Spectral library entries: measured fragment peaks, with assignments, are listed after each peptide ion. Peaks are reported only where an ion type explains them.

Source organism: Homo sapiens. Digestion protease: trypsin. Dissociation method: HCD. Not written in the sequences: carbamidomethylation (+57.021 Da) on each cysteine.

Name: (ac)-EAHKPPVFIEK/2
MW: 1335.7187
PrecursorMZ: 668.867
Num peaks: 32
102.054 2 immonium E
110.071 23 immonium H
120.079 4 immonium F
129.102 12 y_1-H2O
130.085 6 y_1-NH3
147.112 14 y_1
209.103 4 int(AH)
225.086 8 b_2-H2O
258.143 9 y_2-H2O
266.161 10 int(HK)
276.155 12 y_2
352.161 4 a_3
362.143 8 b_3-H2O
380.156 16 b_3
389.233 4 y_3
441.246 3 int(PPVF)
474.751 5 b_8++
490.237 10 b_4-H2O
508.247 19 b_4
536.302 3 y_4
547.823 6 y_9++
554.329 5 int(PPVFI)
583.334 2 y_10++
659.859 43 precursor-H2O++
683.370 5 int(PPVFIE)
732.418 4 y_6
829.477 100 y_7
948.510 4 b_8
957.574 18 y_8
1094.641 6 y_9
1172.618 3 b_10-H2O
1190.624 3 b_10
Confidence: firm

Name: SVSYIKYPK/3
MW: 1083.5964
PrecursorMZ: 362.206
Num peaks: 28
129.102 23 y_1-H2O
130.086 7 y_1-NH3
136.076 24 immonium Y
147.113 10 y_1
159.113 100 a_2
187.108 10 b_2
223.108 79 int(SY-CO)
226.155 12 y_2-H2O
242.186 9 int(IK)
244.166 44 y_2
251.103 20 int(SY)
261.123 2 int(YP)
292.166 3 int(KY)
324.708 2 y_5++
364.186 2 int(SYI)
389.219 3 y_3-H2O
405.251 7 int(YIK)
406.242 9 y_6++
407.229 25 y_3
449.755 21 y_7++
492.283 1 int(SYIK)
517.314 2 y_4-H2O
518.300 3 y_4-NH3
535.324 21 y_4
568.313 4 int(YIKY)
648.409 31 y_5
811.474 5 y_6
898.502 4 y_7
Confidence: firm

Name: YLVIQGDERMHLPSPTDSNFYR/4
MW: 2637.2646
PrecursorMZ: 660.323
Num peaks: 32
157.097 9 int(PS-CO)
175.119 10 y_1
185.092 11 int(PS)
185.165 29 int(LV-CO)
213.159 13 int(LV)
217.082 5 int(TD)
242.149 5 int(IQ)
249.159 100 a_2
277.154 51 b_2
314.134 4 int(PTD)
338.182 6 y_2
376.223 11 b_3
485.250 9 y_3
500.230 32 y_8++
543.747 5 y_9++
583.267 4 y_10-H2O++
592.272 12 y_10++
599.294 8 y_4
686.325 37 y_5
801.351 27 y_6
902.399 23 y_7
925.434 11 y_15++
981.440 5 y_8-H2O
982.429 5 y_8-NH3
999.452 46 y_8
1011.461 15 y_17++
1066.981 14 y_18-NH3++
1075.489 16 y_18++
1086.485 17 y_9
1132.033 6 y_19++
1165.528 9 y_10-H2O
1183.538 56 y_10
Confidence: firm